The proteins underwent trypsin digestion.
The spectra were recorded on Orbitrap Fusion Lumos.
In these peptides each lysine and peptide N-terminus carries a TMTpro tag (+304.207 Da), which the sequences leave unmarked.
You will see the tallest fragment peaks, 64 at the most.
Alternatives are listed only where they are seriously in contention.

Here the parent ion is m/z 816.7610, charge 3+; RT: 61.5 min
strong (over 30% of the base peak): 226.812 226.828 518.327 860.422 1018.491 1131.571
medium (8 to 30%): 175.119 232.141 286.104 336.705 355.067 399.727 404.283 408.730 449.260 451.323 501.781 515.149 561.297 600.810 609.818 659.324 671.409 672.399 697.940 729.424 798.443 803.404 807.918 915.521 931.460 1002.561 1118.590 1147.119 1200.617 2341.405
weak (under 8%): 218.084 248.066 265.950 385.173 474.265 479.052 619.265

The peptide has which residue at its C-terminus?
Residue: arginine (R).

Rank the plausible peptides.
VNPGGSVSDTVISAGGGQSLQ[Deamidated]GR
Match confidence: very strong
Competing matches: nothing close

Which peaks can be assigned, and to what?
y(11) 1018.49, y(9) 860.42, b(2) 518.33, y(12) 1131.57, y(10) 931.46, b(7) 915.52, y(8) 803.40, b(6)-H2O 798.44, b(10)-H2O 1200.62, b(1) 404.28, b(5) 729.42, y(17)-H2O++ 807.92, y(5) 561.30, y(2) 232.14, b(8) 1002.56, y(1) 175.12, b(4) 672.40, y(4) 474.27